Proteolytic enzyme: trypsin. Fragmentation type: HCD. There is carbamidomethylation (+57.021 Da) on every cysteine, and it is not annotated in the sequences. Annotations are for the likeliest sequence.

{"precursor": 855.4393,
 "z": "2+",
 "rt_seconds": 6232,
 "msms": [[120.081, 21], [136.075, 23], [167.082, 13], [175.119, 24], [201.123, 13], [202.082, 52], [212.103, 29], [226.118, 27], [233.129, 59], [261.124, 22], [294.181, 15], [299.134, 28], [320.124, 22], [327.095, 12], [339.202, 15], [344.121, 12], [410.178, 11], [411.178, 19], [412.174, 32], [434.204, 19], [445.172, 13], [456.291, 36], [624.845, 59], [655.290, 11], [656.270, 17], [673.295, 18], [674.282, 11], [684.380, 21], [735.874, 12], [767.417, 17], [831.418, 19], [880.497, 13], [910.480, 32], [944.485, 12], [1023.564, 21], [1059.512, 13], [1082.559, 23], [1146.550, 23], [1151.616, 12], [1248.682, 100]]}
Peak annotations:
1248.682: y11
624.845: y11(2+)
202.082: b2
910.480: y8
299.134: b3
136.075: Imm-Y
1023.564: y9
120.081: Imm-F
294.181: y2
339.202: int(PQI)
445.172: b4-17
1151.616: y10
Peptide call: SNPYPQISESSLLFK (0.99)
Modifications: none
Calculated monoisotopic mass: 1708.8672 Da
Backbone bonds with an ion: 7 of 14
Observed mass: 1708.864 Da
Residues the ladder does not order: S1-N2, S8-L13, F14-K15